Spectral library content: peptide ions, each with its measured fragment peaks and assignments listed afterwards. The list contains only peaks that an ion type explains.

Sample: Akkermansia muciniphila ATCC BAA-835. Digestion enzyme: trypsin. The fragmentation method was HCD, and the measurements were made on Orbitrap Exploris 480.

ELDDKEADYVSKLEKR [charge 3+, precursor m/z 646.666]
[136.08,21] [immonium Y] / [175.12,16] [y1] / [215.14,29] [a2] / [216.13,10] [int(SK)] /
[225.12,6] [b2-H2O] / [243.13,5] [b2] / [303.21,21] [y2] / [337.22,7] [y5^2] /
[340.15,5] [b3-H2O] / [380.74,19] [y6^2] / [430.27,6] [y7^2] / [432.26,10] [y3] /
[511.80,23] [y8^2] / [527.62,10] [y13^3] / [545.34,31] [y4] / [565.96,20] [y14^3] /
[603.65,11] [y15^3] / [604.84,10] [y10^2] / [640.66,100] [precursor-H2O^3] / [669.36,18] [y11^2] /
[673.44,15] [y5] / [712.32,5] [b6-H2O] / [733.41,16] [y12^2] / [760.47,58] [y6] /
[790.92,17] [y13^2] / [839.43,5] [y14-H2O^2] / [848.43,38] [y14^2] / [859.54,12] [y7] /
[898.38,17] [b8-H2O] / [916.39,15] [b8] / [1022.61,5] [y8] / [1061.45,8] [b9-H2O] /
[1079.45,11] [b9] / [1208.67,5] [y10]
Match probability: 0.99